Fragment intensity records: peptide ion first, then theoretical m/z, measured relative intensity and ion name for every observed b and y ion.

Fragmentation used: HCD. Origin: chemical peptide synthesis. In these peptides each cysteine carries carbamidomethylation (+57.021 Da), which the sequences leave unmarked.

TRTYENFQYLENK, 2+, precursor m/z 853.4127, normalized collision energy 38
147.113	39	y1
258.156	13	b2
261.156	88	y2
359.204	6	b3
383.180	7	b6^2
390.198	18	y3
456.714	24	b7^2
503.282	15	y4
520.743	6	b8^2
522.267	11	b4
602.275	11	b9^2
651.310	43	b5
666.346	11	y5
765.353	82	b6
912.421	47	b7
1040.480	100	b8
1203.543	45	b9
1316.627	17	b10
1445.670	19	b11
1559.713	6	b12

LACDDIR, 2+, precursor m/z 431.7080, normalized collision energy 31
175.119	16	y1
185.128	21	b2
288.203	34	y2
339.647	14	y5^2
345.159	2	b3
375.166	3	y6^2
403.230	16	y3
518.257	28	y4
678.288	100	y5
749.325	79	y6

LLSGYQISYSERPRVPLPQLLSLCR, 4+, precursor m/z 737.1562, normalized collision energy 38
175.119	15	y1
227.175	18	b2
314.207	2	b3
335.150	1	y2
448.234	2	y3
493.776	4	y8^2
535.266	7	y4
569.007	4	y14^3
648.350	6	y5
724.397	8	y18^3
761.434	4	y6
762.091	8	y19^3
774.956	13	y13^2
804.778	14	y20^3
853.006	6	y14^2
859.132	7	y21^3
878.139	15	y22^3
889.492	2	y7
907.150	100	y23^3
944.844	13	y24^3
961.044	1	y16^2
986.545	9	y8
1042.575	3	y17^2
1086.091	3	y18^2
1142.633	2	y19^2
1196.682	7	y10

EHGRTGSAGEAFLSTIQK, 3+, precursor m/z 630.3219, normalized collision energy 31
147.113	27	y1
240.619	1	b4^2
267.109	34	b2
275.171	32	y2
363.170	9	b7^2
388.255	16	y3
398.688	8	b8^2
418.747	2	y7^2
427.199	25	b9^2
480.231	2	b4
489.303	18	y4
491.720	54	b10^2
527.239	80	b11^2
576.335	100	y5
600.773	36	b12^2
657.315	16	b13^2
689.419	88	y6
700.831	3	b14^2
725.333	9	b7
796.370	12	b8
811.928	48	y16^2
836.488	64	y7
853.391	16	b9
907.525	38	y8
982.434	24	b10
1053.471	30	b11
1093.589	10	y10
1200.539	9	b12

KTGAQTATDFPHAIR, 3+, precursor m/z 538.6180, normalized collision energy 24
175.119	11	y1
230.150	7	b2
248.653	29	y4^2
288.203	7	y2
297.180	90	y5^2
359.240	22	y3
370.714	100	y6^2
437.717	12	b9^2
478.751	9	y8^2
496.299	26	y4
511.251	13	b10^2
564.793	10	y10^2
593.352	85	y5
628.307	9	b12^2
628.823	18	y11^2
658.352	10	b7
664.341	13	y12^2
692.852	26	y13^2
720.367	9	b14^2
740.420	11	y6
743.376	82	y14^2
855.447	11	y7
874.427	89	b9
956.495	23	y8
1021.495	26	b10
1027.532	10	y9

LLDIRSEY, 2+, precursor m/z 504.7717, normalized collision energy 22
182.081	9	y1
227.175	43	b2
311.124	1	y2
342.202	9	b3
391.688	1	y6^2
398.156	1	y3
414.235	5	b7^2
448.230	4	y7^2
455.286	1	b4
554.257	6	y4
611.388	2	b5
667.341	11	y5
698.420	1	b6
782.368	100	y6
827.462	9	b7
895.452	15	y7

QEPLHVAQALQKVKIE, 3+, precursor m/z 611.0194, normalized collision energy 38
148.060	100	y1
258.108	24	b2
261.145	30	y2
388.208	7	b7^2
389.239	38	y3
452.238	9	b8^2
488.308	17	y4
616.403	18	y5
682.406	11	y12^2
744.461	9	y6
775.410	9	b7
857.545	11	y7
1127.678	8	y10

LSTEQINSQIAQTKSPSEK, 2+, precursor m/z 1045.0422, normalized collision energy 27
431.214	9	b4
460.240	100	y4
547.272	79	y5
559.272	34	b5
672.356	26	b6
675.367	20	y6
776.415	47	y7
829.939	24	y15^2
873.431	13	b8
894.460	12	y16^2
904.473	29	y8
944.984	24	y17^2
971.989	15	b18^2
975.511	71	y9
1001.490	24	b9
1088.595	35	y10
1114.574	21	b10
1216.653	17	y11
1303.685	33	y12
1313.670	7	b12
1414.717	10	b13
1417.728	72	y13
1530.812	35	y14
1542.812	13	b14
1629.844	26	b15
1658.871	10	y15

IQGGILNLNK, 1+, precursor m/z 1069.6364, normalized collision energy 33
147.113	4	y1
242.150	40	b2
261.156	47	y2
299.171	10	b3
356.193	95	b4
374.240	28	y3
469.277	65	b5
488.283	100	y4
582.361	24	b6
601.367	82	y5
696.404	36	b7
714.451	17	y6
771.472	18	y7
809.488	33	b8
828.494	84	y8
923.531	7	b9
956.552	13	y9

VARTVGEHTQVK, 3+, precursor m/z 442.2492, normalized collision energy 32
147.113	71	y1
171.113	9	b2
246.181	28	y2
306.677	30	y5^2
425.730	62	b8^2
475.287	58	y4
476.254	71	b9^2
527.330	11	b5
540.283	69	b10^2
584.352	31	b6
589.817	34	b11^2
612.346	20	y5
613.336	27	y11^2
713.394	100	b7
850.453	10	b8

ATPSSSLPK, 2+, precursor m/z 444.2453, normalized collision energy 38
147.113	63	y1
173.092	24	b2
244.166	100	y2
270.145	5	b3
357.177	7	b4
357.250	8	y3
358.203	13	y7^2
531.314	14	y5
618.346	49	y6
715.398	18	y7

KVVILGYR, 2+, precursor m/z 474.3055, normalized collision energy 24
175.119	3	y1
228.171	14	b2
311.190	1	y5^2
327.239	8	b3
338.182	1	y2
360.724	1	y6^2
395.204	17	y3
410.258	1	y7^2
440.323	6	b4
508.288	20	y4
553.407	5	b5
610.429	1	b6
621.372	33	y5
720.440	100	y6
773.492	1	b7
819.509	47	y7